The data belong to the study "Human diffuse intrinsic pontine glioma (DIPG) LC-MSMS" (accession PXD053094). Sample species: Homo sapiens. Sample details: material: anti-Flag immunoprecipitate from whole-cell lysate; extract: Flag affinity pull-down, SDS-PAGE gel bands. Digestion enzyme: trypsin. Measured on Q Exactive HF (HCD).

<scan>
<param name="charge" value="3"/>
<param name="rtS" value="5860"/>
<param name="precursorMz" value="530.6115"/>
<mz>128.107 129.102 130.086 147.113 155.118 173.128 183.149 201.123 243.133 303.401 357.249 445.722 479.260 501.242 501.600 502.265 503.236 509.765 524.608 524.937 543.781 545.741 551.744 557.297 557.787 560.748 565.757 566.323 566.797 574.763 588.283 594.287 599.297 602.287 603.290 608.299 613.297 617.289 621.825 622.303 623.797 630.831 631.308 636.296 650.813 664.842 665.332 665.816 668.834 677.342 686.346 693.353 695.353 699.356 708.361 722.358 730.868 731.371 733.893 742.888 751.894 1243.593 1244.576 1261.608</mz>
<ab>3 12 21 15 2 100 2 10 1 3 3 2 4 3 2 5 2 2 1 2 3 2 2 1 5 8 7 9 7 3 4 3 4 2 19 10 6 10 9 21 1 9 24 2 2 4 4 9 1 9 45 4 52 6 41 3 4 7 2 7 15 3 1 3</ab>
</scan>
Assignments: none
Best candidate: no confident match
Measured neutral mass: 1588.813 Da